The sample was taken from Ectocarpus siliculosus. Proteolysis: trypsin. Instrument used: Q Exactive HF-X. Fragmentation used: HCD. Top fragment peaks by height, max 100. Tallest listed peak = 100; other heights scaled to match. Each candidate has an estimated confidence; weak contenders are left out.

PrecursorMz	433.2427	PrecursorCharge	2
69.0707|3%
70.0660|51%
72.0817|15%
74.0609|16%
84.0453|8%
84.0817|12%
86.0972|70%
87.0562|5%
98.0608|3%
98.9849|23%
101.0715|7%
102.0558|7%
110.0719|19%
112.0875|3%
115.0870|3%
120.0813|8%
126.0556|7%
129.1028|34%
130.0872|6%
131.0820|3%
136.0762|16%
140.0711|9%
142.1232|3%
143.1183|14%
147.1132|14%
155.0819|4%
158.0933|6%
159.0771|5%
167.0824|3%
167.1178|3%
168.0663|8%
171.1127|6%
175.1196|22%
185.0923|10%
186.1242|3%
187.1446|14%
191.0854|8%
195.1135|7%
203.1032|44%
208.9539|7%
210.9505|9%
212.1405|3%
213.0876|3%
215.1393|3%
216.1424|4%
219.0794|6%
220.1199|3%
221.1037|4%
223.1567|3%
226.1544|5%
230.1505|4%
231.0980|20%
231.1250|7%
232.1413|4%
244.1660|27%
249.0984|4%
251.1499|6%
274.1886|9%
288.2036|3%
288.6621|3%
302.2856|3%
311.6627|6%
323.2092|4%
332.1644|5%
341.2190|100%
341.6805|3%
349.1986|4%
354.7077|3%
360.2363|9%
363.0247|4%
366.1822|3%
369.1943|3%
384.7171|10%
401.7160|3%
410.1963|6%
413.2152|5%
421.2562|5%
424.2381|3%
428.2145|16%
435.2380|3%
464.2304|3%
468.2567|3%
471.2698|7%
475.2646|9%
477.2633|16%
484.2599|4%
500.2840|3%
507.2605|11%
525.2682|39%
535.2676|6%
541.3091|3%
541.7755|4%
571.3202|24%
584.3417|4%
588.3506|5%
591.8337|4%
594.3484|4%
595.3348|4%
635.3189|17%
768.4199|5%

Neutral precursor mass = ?
It is 864.471 Da, since (m/z − 1.00728) × 2 gives that value.

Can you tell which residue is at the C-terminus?
Residue: lysine (K).

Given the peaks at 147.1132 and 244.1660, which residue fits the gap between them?
The gap amounts to 97.0528; the matching residue is proline (P) at residue mass 97.0528.

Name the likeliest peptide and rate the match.
* PPSKDPPK [confident, 98%]

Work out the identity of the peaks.
imm. P (70.07), imm. K-NH3 (84.08), y_1-H2O (129.10), y_1-NH3 (130.09), y_1 (147.11), a_2 (167.12), b_2 (195.11), y_2-H2O (226.15), y_2 (244.17), b_6++ (311.66), y_3-H2O (323.21), y_3 (341.22), y_7++ (384.72), p-H2O++ (424.24), int PSKD (428.21), b_5-H2O (507.26), b_5 (525.27), y_5 (584.34), y_7 (768.42)

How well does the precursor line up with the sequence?
The computed m/z is 433.2425; the error is therefore +0.4 ppm.